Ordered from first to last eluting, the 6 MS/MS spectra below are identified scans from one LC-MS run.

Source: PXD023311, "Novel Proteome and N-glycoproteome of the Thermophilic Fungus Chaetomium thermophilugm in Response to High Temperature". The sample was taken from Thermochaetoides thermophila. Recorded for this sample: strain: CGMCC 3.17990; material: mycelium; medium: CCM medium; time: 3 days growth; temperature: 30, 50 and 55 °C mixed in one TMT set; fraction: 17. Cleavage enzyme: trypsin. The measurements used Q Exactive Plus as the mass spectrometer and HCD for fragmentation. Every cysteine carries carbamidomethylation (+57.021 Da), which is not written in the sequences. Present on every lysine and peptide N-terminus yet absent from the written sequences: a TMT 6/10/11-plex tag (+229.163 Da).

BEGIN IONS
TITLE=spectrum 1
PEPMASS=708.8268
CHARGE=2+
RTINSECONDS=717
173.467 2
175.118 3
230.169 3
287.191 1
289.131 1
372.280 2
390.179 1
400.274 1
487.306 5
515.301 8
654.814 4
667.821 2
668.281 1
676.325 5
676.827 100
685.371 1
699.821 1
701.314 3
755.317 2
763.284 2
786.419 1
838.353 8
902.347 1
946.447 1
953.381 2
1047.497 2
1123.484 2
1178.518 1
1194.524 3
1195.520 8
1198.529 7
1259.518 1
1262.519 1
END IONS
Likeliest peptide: GLDM[+15.9949]STCTMR [0.90]
Mods: oxidation on M4; Mass error: -1.4 ppm; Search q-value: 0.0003
Peak identities: y(1) = 175.118 | tag ion = 230.169 | b(1) = 287.191 | y(2)-NH3 = 289.131 | a(2) = 372.280 | y(3)-NH3 = 390.179 | b(2) = 400.274 | a(3) = 487.306 | b(3) = 515.301 | y(5) = 668.281 | p-CH4SO²⁺ = 676.827 | b(5)-CH4SO = 685.371 | p-H2O²⁺ = 699.821 | y(6) = 755.317 | b(6)-CH4SO = 786.419 | y(7)-CH4SO = 838.353 | y(7) = 902.347 | b(7)-CH4SO = 946.447 | y(8)-CH4SO = 953.381 | b(8)-CH4SO = 1047.497

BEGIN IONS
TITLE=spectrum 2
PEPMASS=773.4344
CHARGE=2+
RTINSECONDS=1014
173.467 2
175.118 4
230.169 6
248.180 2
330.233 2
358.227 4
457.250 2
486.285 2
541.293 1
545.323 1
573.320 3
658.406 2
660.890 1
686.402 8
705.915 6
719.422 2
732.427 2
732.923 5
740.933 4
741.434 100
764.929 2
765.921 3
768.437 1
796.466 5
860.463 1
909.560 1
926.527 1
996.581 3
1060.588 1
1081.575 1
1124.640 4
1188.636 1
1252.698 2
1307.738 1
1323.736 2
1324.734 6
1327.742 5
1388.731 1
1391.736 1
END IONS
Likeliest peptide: QQSLPM[+15.9949]NTIIR [0.90]
Mods: oxidation on M6; Mass error: -0.3 ppm; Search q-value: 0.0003
Peak identities: y(1) = 175.118 | tag ion = 230.169 | a(1) = 330.233 | b(1) = 358.227 | b(2) = 486.285 | a(3) = 545.323 | b(3) = 573.320 | a(4) = 658.406 | b(4) = 686.402 | p-CH4SO²⁺ = 741.434 | y(7)-CH4SO = 796.466 | y(7) = 860.463 | y(9)-CH4SO = 996.581 | y(9) = 1060.588 | b(8)-CH4SO = 1081.575 | y(10)-CH4SO = 1124.640 | y(10) = 1188.636

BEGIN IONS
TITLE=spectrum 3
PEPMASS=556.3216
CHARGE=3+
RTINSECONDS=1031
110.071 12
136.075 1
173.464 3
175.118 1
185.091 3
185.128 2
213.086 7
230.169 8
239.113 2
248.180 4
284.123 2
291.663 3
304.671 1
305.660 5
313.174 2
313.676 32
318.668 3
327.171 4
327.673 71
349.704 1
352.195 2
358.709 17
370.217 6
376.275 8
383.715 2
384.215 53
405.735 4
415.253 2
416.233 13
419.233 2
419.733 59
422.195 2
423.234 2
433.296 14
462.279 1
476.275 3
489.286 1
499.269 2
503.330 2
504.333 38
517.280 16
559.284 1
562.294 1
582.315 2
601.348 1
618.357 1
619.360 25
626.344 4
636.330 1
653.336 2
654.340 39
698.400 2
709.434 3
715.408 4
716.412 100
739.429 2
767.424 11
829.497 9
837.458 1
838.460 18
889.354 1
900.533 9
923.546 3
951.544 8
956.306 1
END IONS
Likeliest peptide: ADTHLALPDAGK [0.99]
Mods: only the fixed ones; Mass error: -1.6 ppm; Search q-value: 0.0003
Peak identities: imm H = 110.071 | PD-CO internal = 185.091 | LA internal = 185.128 | PD internal = 213.086 | tag ion = 230.169 | TH internal = 239.113 | PDA internal = 284.123 | b(4)-H2O²⁺ = 318.668 | b(4)²⁺ = 327.673 | y(5)-H2O²⁺ = 349.704 | THL internal = 352.195 | y(5)²⁺ = 358.709 | y(1) = 376.275 | b(5)²⁺ = 384.215 | y(6)²⁺ = 415.253 | b(2) = 416.233 | b(6)²⁺ = 419.733 | THLA internal = 423.234 | y(2) = 433.296 | b(7)²⁺ = 476.275 | a(3) = 489.286 | b(3)-H2O = 499.269 | y(3) = 504.333 | b(3) = 517.280 | b(9)²⁺ = 582.315 | y(4)-H2O = 601.348 | y(4) = 619.360 | a(4) = 626.344 | b(4)-H2O = 636.330 | b(4) = 654.340 | y(5)-H2O = 698.400 | y(5) = 716.412 | a(5) = 739.429 | b(5) = 767.424 | y(6) = 829.497 | b(6) = 838.460 | y(7) = 900.533 | a(7) = 923.546 | b(7) = 951.544

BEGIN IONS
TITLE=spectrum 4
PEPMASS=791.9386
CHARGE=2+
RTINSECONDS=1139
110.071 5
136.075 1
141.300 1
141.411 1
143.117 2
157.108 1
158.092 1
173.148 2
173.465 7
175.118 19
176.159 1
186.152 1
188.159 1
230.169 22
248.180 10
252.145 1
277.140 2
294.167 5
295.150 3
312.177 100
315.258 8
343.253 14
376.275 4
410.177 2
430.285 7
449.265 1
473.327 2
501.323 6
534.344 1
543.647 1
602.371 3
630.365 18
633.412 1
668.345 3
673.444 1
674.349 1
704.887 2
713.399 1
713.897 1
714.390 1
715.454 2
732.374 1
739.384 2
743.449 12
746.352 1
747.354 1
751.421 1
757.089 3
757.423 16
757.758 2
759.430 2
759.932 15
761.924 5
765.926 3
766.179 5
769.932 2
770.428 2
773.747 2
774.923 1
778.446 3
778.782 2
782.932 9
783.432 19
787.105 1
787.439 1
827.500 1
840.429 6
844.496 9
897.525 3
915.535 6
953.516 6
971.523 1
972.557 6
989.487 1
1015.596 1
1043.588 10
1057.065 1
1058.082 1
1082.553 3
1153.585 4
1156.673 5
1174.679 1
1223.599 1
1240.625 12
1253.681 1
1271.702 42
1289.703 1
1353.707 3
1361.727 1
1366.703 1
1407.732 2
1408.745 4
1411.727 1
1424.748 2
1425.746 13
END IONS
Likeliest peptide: LSAEITAGAIDHR [0.99]
Mods: only the fixed ones; Mass error: -3.2 ppm; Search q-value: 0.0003
Peak identities: imm H = 110.071 | y(1)-H2O = 157.108 | y(1)-NH3 = 158.092 | y(1) = 175.118 | tag ion = 230.169 | y(2)-H2O = 294.167 | y(2)-NH3 = 295.150 | y(2) = 312.177 | a(1) = 315.258 | b(1) = 343.253 | y(3)-NH3 = 410.177 | b(2) = 430.285 | a(3) = 473.327 | b(3) = 501.323 | a(4) = 602.371 | b(4) = 630.365 | y(6) = 668.345 | b(12)²⁺ = 704.887 | a(5) = 715.454 | y(7) = 739.384 | b(5) = 743.449 | p-H2O²⁺ = 782.932 | p-NH3²⁺ = 783.432 | y(8) = 840.429 | b(6) = 844.496 | b(7)-H2O = 897.525 | b(7) = 915.535 | y(9) = 953.516 | b(8) = 972.557 | a(9) = 1015.596 | b(9) = 1043.588 | y(10) = 1082.553 | y(11) = 1153.585 | b(10) = 1156.673 | y(12)-NH3 = 1223.599 | y(12) = 1240.625 | b(11)-H2O = 1253.681 | b(11) = 1271.702

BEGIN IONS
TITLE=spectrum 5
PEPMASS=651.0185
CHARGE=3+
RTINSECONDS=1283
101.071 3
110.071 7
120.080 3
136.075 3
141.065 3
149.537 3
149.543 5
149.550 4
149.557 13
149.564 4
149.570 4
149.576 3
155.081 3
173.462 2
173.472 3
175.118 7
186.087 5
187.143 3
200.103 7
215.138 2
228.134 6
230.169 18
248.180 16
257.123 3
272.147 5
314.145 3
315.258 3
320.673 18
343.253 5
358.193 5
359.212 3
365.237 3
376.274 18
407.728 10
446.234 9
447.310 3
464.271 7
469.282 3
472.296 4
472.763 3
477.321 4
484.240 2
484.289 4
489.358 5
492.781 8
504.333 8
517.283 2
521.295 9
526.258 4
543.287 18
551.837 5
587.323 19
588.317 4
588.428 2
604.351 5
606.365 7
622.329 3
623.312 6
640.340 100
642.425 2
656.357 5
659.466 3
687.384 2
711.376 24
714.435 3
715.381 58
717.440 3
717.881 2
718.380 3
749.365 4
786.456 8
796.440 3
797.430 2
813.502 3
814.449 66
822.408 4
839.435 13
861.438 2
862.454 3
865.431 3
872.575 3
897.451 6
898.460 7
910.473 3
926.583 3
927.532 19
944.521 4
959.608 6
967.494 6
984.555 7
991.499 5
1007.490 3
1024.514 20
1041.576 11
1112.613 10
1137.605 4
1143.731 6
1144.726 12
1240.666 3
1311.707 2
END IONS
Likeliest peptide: ELDQVLGGAQAPPPSSR [0.99]
Mods: only the fixed ones; Mass error: -1.9 ppm; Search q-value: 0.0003
Peak identities: imm Q = 101.071 | y(1) = 175.118 | GGA internal = 186.087 | AQ internal = 200.103 | QV internal = 228.134 | tag ion = 230.169 | GAQ internal = 257.123 | y(5)²⁺ = 272.147 | GGAQ internal = 314.145 | y(6)²⁺ = 320.673 | b(1) = 359.212 | y(4) = 446.234 | b(2) = 472.296 | y(5)-NH3 = 526.258 | y(5) = 543.287 | b(3) = 587.323 | y(6)-H2O = 622.329 | y(6)-NH3 = 623.312 | y(6) = 640.340 | a(4) = 687.384 | y(7) = 711.376 | b(4) = 715.381 | a(5) = 786.456 | b(5)-H2O = 796.440 | b(5)-NH3 = 797.430 | b(5) = 814.449 | y(8)-NH3 = 822.408 | y(8) = 839.435 | y(9) = 910.473 | b(6) = 927.532 | y(10) = 967.494 | b(7) = 984.555 | y(11)-NH3 = 1007.490 | y(11) = 1024.514 | b(8) = 1041.576 | b(9) = 1112.613 | y(12) = 1137.605 | b(10) = 1240.666 | b(11) = 1311.707

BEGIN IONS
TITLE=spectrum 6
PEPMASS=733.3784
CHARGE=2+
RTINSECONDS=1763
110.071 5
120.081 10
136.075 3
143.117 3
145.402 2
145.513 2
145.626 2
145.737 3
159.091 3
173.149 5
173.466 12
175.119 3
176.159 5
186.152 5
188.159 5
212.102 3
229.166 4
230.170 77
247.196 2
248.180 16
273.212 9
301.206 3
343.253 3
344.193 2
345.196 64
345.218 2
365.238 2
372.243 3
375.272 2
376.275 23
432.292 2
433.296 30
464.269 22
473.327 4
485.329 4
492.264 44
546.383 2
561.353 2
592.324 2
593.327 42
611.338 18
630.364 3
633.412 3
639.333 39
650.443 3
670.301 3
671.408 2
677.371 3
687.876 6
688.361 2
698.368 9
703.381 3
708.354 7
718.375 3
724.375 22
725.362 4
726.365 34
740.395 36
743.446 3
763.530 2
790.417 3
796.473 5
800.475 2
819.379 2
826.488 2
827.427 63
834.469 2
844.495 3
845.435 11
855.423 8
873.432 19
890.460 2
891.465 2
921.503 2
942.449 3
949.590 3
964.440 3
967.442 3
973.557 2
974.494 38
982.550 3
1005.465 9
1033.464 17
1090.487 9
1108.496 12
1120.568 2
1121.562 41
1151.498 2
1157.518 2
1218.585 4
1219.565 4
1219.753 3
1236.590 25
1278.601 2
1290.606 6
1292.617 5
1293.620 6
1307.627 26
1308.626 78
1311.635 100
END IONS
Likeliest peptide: DFFSFCGK [0.99]
Mods: only the fixed ones; Mass error: -3.7 ppm; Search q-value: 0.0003
Peak identities: imm F = 120.081 | tag ion = 230.170 | b(1) = 345.196 | y(1) = 376.275 | y(2) = 433.296 | a(2) = 464.269 | b(2) = 492.264 | y(3) = 593.327 | a(3) = 611.338 | b(3) = 639.333 | a(4) = 698.368 | b(4)-H2O = 708.354 | p-H2O²⁺ = 724.375 | b(4) = 726.365 | y(4) = 740.395 | y(5) = 827.427 | a(5) = 845.435 | b(5)-H2O = 855.423 | b(5) = 873.432 | y(6) = 974.494 | a(6) = 1005.465 | b(6) = 1033.464 | b(7) = 1090.487 | y(7) = 1121.562